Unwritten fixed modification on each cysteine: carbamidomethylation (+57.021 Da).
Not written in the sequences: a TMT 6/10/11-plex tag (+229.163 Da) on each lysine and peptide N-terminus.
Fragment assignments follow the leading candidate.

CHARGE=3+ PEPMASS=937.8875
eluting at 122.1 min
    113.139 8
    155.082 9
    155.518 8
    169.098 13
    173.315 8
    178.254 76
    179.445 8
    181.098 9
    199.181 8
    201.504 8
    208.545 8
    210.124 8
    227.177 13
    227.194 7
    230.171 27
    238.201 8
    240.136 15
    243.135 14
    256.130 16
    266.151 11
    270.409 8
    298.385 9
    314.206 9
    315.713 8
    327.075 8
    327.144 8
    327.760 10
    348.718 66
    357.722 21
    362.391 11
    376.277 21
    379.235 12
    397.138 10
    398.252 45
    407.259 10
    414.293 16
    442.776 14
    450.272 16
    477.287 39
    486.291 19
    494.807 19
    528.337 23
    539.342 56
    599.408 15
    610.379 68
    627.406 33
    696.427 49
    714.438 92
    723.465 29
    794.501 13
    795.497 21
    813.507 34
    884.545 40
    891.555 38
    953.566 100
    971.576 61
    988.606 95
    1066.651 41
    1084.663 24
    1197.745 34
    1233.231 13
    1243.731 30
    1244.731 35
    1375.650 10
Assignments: 376.28 (y1 +K), 539.34 (y2 +Y), 610.38 (y3 +A), 723.47 (y4 +I), 794.50 (y5 +A), 891.56 (y6 +P), 988.61 (y7 +P), 494.81 (y7++), 1243.73 (y10 +PGT), 414.29 (b2 +AL), 528.34 (b3 +N), 627.41 (b4 +V), 714.44 (b5 +S), 813.51 (b6 +V), 884.55 (b7 +A), 971.58 (b8 +S), 1084.66 (b9 +L), 1197.75 (b10 +L), 486.29 (y7-NH3++), 696.43 (b5-H2O), 795.50 (b6-H2O), 953.57 (b8-H2O), 1066.65 (b9-H2O), 599.41 (a4), 155.08 (PG internal), 169.10 (PA internal), 199.18 (LL-CO internal), 227.18 (LL internal), 243.14 (IE internal), 256.13 (PGT internal), 266.15 (PPA internal), 314.21 (SLL internal), 379.24 (PPAI internal), 450.27 (PPAIA internal), 230.17 (tag ion), 1244.73 (y10 isotope)
Top hit: ALNVSVASLLIEEPGTPPAIAYK
Probability: 99%
Calculated mass: 2810.6199 Da; Explained intensity: 71%; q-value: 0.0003; Taxon: Desulfitobacterium hafniense; Residues the ladder does not order: A1-L2, I11-E13, P14-T16

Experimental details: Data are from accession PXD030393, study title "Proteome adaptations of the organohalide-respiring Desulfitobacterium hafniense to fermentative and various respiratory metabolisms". In terms of species, the sample is from Desulfitobacterium hafniense DCB-2. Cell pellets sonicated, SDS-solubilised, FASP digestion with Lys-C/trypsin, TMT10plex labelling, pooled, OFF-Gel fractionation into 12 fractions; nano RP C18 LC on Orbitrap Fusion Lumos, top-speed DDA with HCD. Protease: trypsin. Spectra were acquired by HCD fragmentation; the instrument was Orbitrap Fusion Lumos.